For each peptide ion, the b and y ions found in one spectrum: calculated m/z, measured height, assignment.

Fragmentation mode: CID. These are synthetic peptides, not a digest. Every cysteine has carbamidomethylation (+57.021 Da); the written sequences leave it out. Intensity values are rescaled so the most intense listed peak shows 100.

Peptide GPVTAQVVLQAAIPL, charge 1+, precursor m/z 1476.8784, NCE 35
865.514 2 b_9
993.573 3 b_10
1064.610 6 b_11
1135.647 21 b_12
1248.731 100 b_13
1345.784 1 b_14

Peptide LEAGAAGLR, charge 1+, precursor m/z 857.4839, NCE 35
314.171 2 b_3
345.224 2 y_3
416.262 1 y_4
442.230 1 b_5
487.299 3 y_5
544.320 2 y_6
570.288 3 b_7
615.357 100 y_7
683.372 2 b_8

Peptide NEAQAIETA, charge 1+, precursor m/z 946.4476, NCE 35
315.130 7 b_3
443.188 9 b_4
504.266 3 y_5
514.226 35 b_5
627.310 91 b_6
632.325 9 y_6
703.362 9 y_7
756.352 77 b_7
857.400 100 b_8

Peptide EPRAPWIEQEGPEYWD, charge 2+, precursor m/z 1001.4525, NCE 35
320.124 11 y_2
383.204 3 b_3
454.241 5 b_4
483.187 14 y_3
695.841 2 b_12^2
709.283 30 y_5
737.373 9 b_6
760.362 2 b_13^2
766.304 54 y_6
841.894 41 b_14^2
850.457 24 b_7
888.405 7 y_14^2
895.347 24 y_7
934.934 100 b_15^2
936.931 11 y_15^2
979.500 16 b_8
1023.405 19 y_8
1107.558 14 b_9
1152.448 37 y_9
1236.601 24 b_10
1265.532 28 y_10
1293.622 10 b_11
1390.675 1 b_12
1451.611 1 y_11
1519.718 9 b_13
1548.664 15 y_12
1619.701 4 y_13
1682.781 6 b_14

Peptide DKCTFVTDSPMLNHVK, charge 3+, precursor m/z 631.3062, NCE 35
244.129 8 b_2
246.181 5 y_2
249.145 2 y_4^2
305.687 1 y_5^2
326.642 5 b_5^2
371.207 27 y_6^2
376.176 3 b_6^2
383.240 8 y_3
404.160 10 b_3
419.734 81 y_7^2
426.700 8 b_7^2
463.250 49 y_8^2
484.213 13 b_8^2
497.283 22 y_4
505.208 18 b_4
520.763 16 y_9^2
527.729 28 b_9^2
571.287 23 y_10^2
576.255 7 b_10^2
610.367 35 y_5
620.821 22 y_11^2
641.776 1 b_11^2
652.276 21 b_5
694.356 9 y_12^2
698.318 3 b_12^2
741.408 32 y_6
744.879 29 y_13^2
751.344 39 b_6
755.339 4 b_13^2
823.869 19 b_14^2
824.895 94 y_14^2
838.460 100 y_7
852.392 23 b_7
873.403 43 b_15^2
888.942 3 y_15^2
925.492 20 y_8
967.419 35 b_8
1040.519 16 y_9
1054.451 25 b_9
1141.567 13 y_10
1240.635 2 y_11
1282.544 2 b_11

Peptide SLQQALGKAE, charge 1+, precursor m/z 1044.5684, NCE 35
347.193 3 y_3
404.214 6 y_4
457.241 3 b_4
517.298 12 y_5
528.278 21 b_5
588.335 7 y_6
641.362 24 b_6
698.383 16 b_7
716.394 4 y_7
826.478 11 b_8
844.452 4 y_8
897.515 100 b_9

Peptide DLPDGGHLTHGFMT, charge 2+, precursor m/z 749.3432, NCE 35
251.106 2 y_2
529.248 2 y_10^2
550.760 3 b_11^2
555.241 1 b_6
592.255 4 y_5
624.294 35 b_12^2
635.288 100 y_12^2
689.814 45 b_13^2
692.300 47 b_7
693.302 7 y_6
805.384 4 b_8
806.387 4 y_7
906.432 4 b_9
943.445 3 y_8
1000.467 2 y_9
1043.490 5 b_10
1057.488 6 y_10
1100.512 2 b_11
1172.515 2 y_11
1247.580 5 b_12
1269.568 6 y_12

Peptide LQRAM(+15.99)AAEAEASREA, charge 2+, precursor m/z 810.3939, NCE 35
533.268 50 y_5
701.349 25 b_13^2
733.348 100 y_7
765.870 50 b_14^2
887.440 25 b_8
1087.520 50 b_10

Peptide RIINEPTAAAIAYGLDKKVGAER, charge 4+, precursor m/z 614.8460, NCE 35
266.148 2 y_5^2
270.192 2 b_2
330.195 3 y_6^2
339.201 1 y_9^3
362.211 1 b_6^2
375.199 1 y_3
383.277 6 b_3
394.243 31 y_7^2
412.735 7 b_7^2
432.220 9 y_4
436.242 2 y_12^3
448.253 4 b_8^2
451.756 20 y_8^2
473.937 4 y_13^3
483.772 21 b_9^2
497.319 12 b_4
508.298 7 y_9^2
519.291 43 b_10^2
521.295 5 y_15^3
531.289 17 y_5
536.809 12 y_10^2
544.974 13 y_16^3
575.833 6 b_11^2
578.656 4 y_17^3
600.000 5 b_17^3
618.341 7 y_11^2
626.362 26 b_5
642.698 3 b_18^3
653.859 40 y_12^2
659.383 8 y_6
675.721 27 b_19^3
692.883 8 b_13^2
694.728 4 b_20^3
710.401 100 y_13^2
718.407 4 b_21^3
721.394 6 b_14^2
723.415 4 b_6
729.730 2 y_21^3
745.920 57 y_14^2
761.422 4 b_22^3
767.425 27 y_22^3
777.936 2 b_15^2
781.438 64 y_15^2
787.478 7 y_7
816.957 40 y_16^2
824.462 7 b_7
835.449 13 b_16^2
867.481 14 y_17^2
895.500 8 b_8
899.497 3 b_17^2
902.505 2 y_8
916.007 13 y_18^2
963.544 5 b_18^2
966.537 4 b_9
1037.574 9 b_10
1150.658 1 b_11
1221.695 1 b_12

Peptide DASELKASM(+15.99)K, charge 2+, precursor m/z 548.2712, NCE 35
187.071 2 b_2
274.103 2 b_3
294.148 1 y_2
347.202 2 y_6^2
381.180 4 y_3
403.146 7 b_4
411.723 2 y_7^2
452.217 11 y_4
455.239 36 y_8^2
475.218 1 b_9^2
490.758 26 y_9^2
516.230 100 b_5
580.312 12 y_5
693.396 13 y_6
715.362 4 b_7
802.394 2 b_8
822.439 5 y_7
909.471 5 y_8
949.430 4 b_9

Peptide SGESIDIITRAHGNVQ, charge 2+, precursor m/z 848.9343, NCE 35
361.135 1 b_4
417.209 3 y_4
474.219 1 b_5
536.785 4 b_10^2
554.268 14 y_5
554.815 4 y_10^2
572.304 2 b_11^2
589.246 6 b_6
612.328 4 y_11^2
625.305 8 y_6
640.833 9 b_12^2
668.870 2 y_12^2
669.344 8 b_13^2
702.330 6 b_7
712.386 16 y_13^2
726.365 58 b_14^2
775.900 100 b_15^2
776.908 22 y_14^2
781.406 9 y_7
805.418 4 y_15^2
815.415 4 b_8
882.454 21 y_8
916.462 1 b_9
995.538 19 y_9
1072.563 11 b_10
1108.622 13 y_10
1143.600 23 b_11
1223.649 12 y_11
1280.659 25 b_12
1337.681 4 b_13
1550.792 1 b_15

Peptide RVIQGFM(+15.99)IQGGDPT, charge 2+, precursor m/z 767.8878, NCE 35
217.118 7 y_2
256.177 2 b_2
332.145 4 y_3
369.261 16 b_3
389.167 1 y_4
446.188 10 y_5
481.268 1 b_8^2
497.319 16 b_4
545.297 5 b_9^2
554.341 3 b_5
574.247 19 y_6
602.319 2 b_11^2
659.832 27 b_12^2
687.331 10 y_7
701.409 21 b_6
708.359 18 b_13^2
834.366 10 y_8
848.445 17 b_7
961.529 38 b_8
981.435 2 y_9
1038.456 10 y_10
1089.587 47 b_9
1146.609 7 b_10
1166.515 16 y_11
1203.630 11 b_11
1279.599 3 y_12
1318.657 100 b_12

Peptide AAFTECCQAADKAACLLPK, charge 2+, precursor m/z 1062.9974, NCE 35
357.250 10 y_3
391.198 2 b_4
470.334 6 y_4
508.284 2 y_9^2
520.240 3 b_5
630.364 16 y_5
643.350 3 y_12^2
677.282 2 b_12^2
680.271 9 b_6
701.401 16 y_6
712.800 9 b_13^2
748.319 9 b_14^2
772.439 39 y_7
803.381 28 y_14^2
828.334 11 b_15^2
840.302 11 b_7
867.902 12 y_15^2
884.876 5 b_16^2
900.534 80 y_8
918.426 38 y_16^2
941.418 12 b_17^2
968.360 11 b_8
989.945 5 b_18^2
991.960 32 y_17^2
1015.560 25 y_9
1027.479 10 y_18^2
1039.397 41 b_9
1086.598 25 y_10
1110.434 20 b_10
1157.635 29 y_11
1225.461 47 b_11
1285.693 18 y_12
1353.556 9 b_12
1424.593 10 b_13
1445.724 17 y_13
1495.630 20 b_14
1605.755 17 y_14
1655.661 8 b_15
1734.797 6 y_15
1768.745 14 b_16
1835.845 2 y_16
1881.829 100 b_17

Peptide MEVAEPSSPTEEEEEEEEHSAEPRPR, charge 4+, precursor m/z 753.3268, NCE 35
261.090 3 b_2
360.159 3 b_3
431.196 1 b_4
560.238 5 b_5
727.317 3 y_18^3
744.323 1 b_7
812.437 1 y_7
817.690 100 y_21^3
860.704 6 y_22^3
884.383 4 y_23^3
917.406 11 y_24^3
1090.472 3 y_18^2
1226.031 6 y_21^2